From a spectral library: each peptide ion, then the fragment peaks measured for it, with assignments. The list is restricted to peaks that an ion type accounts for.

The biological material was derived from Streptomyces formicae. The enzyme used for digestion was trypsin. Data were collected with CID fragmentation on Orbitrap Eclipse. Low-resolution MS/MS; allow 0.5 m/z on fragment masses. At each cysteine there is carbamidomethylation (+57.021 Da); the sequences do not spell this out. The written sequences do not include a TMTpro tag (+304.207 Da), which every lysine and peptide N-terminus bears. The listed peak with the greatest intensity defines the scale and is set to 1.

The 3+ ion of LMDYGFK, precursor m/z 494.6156
328.2;0.16 [y3^2]
409.7;0.08 [y4^2]
414.2;0.07 [b4^2]
442.7;0.26 [b5^2]
451.3;1.00 [y1]
452.2;0.10 [y1 13C]
516.2;0.25 [b6^2]
598.4;0.10 [y2]
655.4;0.07 [y3]
664.2;0.05 [b3]
827.5;0.08 [b4]
884.4;0.26 [b5]
885.4;0.11 [b5 13C]
Conf.: near certain, 98%

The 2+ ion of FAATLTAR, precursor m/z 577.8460
452.3;0.51 [b1]
523.3;0.24 [b2]
568.8;1.00 [p-18^2]
594.3;0.20 [b3]
632.4;0.17 [y6]
695.4;0.26 [b4]
703.5;0.59 [y7]
808.5;0.40 [b5]
909.5;0.31 [b6]
962.5;0.27 [b7-18]
980.5;0.27 [b7]
Conf.: near certain, 99%

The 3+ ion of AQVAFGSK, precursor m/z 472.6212
337.7;1.00 [b4^2]
372.2;0.34 [y4^2]
411.7;0.74 [b5^2]
440.3;0.66 [b6^2]
451.3;0.56 [y1]
483.7;0.31 [b7^2]
538.4;0.48 [y2]
539.3;0.20 [y2 13C]
595.4;0.80 [y3]
596.3;0.28 [y3 13C]
603.3;0.30 [b3]
604.3;0.15 [b3 13C]
674.4;0.88 [b4]
742.4;0.14 [y4]
Conf.: near certain, 99%